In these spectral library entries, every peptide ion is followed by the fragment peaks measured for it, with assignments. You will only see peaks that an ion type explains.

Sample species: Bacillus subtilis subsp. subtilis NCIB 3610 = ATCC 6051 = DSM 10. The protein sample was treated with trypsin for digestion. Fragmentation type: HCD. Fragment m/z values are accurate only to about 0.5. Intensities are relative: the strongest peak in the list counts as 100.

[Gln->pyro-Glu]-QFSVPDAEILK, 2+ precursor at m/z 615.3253
243.1|17 <y2-NH3>
259.1|10 <b2>
260.2|12 <y2>
328.1|11 <b3-H2O>
346.1|20 <b3>
356.2|24 <y3-NH3>
373.2|16 <y3>
393.3|22 <y7²⁺>
417.2|18 <a4>
502.3|19 <y4>
785.4|100 <y7>
786.4|31 <y7 M+1>
ID confidence: 99%

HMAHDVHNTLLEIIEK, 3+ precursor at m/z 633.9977
241.1|16 <a2>
269.1|55 <b2>
276.2|38 <y2>
296.8|15 <b5²⁺>
322.1|16 <b3-H2O>
340.2|17 <b3>
389.2|25 <y3>
414.8|30 <b7²⁺>
471.9|35 <b8²⁺>
502.3|16 <y4>
513.4|41 <b9-H2O²⁺>
522.4|54 <b9²⁺>
569.7|24 <b10-H2O²⁺>
579.0|51 <b10²⁺>
592.2|49 <b5>
593.1|13 <b5 M+1>
605.4|22 <y10²⁺>
631.3|20 <y5>
654.8|14 <y11²⁺>
691.2|61 <b6>
700.0|100 <b12²⁺>
744.4|16 <y6>
816.4|15 <y14²⁺>
882.3|16 <y15²⁺>
958.4|15 <y8>
1072.5|23 <y9>
ID confidence: 99%